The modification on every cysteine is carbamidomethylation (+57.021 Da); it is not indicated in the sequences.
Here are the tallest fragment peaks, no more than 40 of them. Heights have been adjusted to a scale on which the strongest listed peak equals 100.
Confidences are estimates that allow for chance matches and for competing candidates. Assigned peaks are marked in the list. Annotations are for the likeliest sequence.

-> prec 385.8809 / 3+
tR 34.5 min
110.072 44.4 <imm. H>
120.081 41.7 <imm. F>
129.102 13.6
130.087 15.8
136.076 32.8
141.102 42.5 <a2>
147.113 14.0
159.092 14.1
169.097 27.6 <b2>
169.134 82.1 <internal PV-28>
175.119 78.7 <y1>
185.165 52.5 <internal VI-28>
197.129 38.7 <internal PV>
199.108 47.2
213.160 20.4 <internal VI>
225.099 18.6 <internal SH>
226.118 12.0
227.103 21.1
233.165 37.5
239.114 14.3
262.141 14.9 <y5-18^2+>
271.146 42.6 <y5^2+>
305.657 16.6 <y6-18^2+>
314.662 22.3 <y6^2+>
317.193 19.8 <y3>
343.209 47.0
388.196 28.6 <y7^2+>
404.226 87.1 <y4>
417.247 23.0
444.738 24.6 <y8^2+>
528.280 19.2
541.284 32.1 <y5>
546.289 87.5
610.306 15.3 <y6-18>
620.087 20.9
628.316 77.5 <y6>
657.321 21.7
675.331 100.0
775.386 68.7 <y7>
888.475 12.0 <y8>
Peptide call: APVIFSHSAAR
Assignment confidence: very strong
PTMs: none
Formula: C52H82N16O14
Matched intensity: 63%
Bond coverage: 8 of 10
Precursor neutral mass: 1154.621 Da

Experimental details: The specimen is from Homo sapiens. Frag. method: HCD.